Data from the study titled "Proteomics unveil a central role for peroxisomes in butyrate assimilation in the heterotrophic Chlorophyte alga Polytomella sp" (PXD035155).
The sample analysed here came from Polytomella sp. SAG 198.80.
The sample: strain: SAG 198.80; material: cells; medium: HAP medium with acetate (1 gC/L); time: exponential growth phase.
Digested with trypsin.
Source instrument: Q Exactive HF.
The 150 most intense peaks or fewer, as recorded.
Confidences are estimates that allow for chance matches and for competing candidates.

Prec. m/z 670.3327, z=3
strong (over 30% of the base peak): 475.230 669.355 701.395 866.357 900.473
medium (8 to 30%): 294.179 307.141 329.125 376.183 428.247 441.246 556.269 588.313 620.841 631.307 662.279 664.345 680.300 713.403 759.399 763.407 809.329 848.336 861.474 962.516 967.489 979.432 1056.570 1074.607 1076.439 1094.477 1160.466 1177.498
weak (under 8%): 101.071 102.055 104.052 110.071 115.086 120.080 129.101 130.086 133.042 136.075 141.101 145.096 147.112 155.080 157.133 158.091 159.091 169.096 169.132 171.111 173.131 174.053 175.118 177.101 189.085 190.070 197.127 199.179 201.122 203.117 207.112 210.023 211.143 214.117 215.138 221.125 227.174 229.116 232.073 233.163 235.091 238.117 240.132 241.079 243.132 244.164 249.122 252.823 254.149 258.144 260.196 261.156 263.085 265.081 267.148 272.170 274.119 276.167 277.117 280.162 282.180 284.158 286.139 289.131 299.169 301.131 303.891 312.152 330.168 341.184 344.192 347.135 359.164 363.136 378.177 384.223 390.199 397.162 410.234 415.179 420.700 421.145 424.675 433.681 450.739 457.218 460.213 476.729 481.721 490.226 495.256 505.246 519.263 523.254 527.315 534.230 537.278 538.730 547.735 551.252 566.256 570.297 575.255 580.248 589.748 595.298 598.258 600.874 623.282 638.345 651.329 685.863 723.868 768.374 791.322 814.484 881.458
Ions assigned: 147.112 is y1 +K | 307.141 is y2 +C(cam) | 378.177 is y3 +A | 475.230 is y4 +P | 238.117 is y4²⁺ | 588.313 is y5 +I | 701.395 is y6 +L | 814.484 is y7 +L | 551.252 is b5 | 680.300 is b6 +E | 809.329 is b7 +E | 866.357 is b8 +G | 433.681 is b8²⁺ | 979.432 is b9 +L | 490.226 is b9²⁺ | 1094.477 is b10 +D | 547.735 is b10²⁺ | 598.258 is b11²⁺ +T | 129.101 is y1-H2O | 130.086 is y1-NH3 | 289.131 is y2-H2O | 457.218 is y4-H2O | 363.136 is b3-H2O | 421.145 is b4-NH3 | 534.230 is b5-NH3 | 662.279 is b6-H2O | 791.322 is b7-H2O | 848.336 is b8-H2O | 424.675 is b8-H2O²⁺ | 538.730 is b10-H2O²⁺ | 1177.498 is b11-H2O | 589.748 is b11-NH3²⁺ | 101.071 is a1 | 523.254 is a5 | 141.101 is int(PA-CO) | 169.096 is int(PA) | 171.111 is int(GL) | 197.127 is int(TL-H2O) | 199.179 is int(LL-CO) | 201.122 is int(LD-CO) | 211.143 is int(IP) | 215.138 is int(TL) | 227.174 is int(LL) | 229.116 is int(LD) | 232.073 is int(AC(cam)) | 243.132 is int(LE) | 282.180 is int(IPA) | 286.139 is int(GLD) | 329.125 is int(PAC(cam)) | 415.179 is int(EGLD) | 102.055 is immonium E | 110.071 is immonium H | 133.042 is immonium C(cam)
Call: QDHGLEEGLDTLLIPAC(cam)K
Conf.: near certain, 99%
Other candidates: none
Calculated mass: 2007.9935 Da | Intensity explained: 47% | Bonds covered: 13 of 17 | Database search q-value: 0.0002 | Precursor neutral mass: 2007.976 Da | Order not fixed by the main ion series: Q1-L5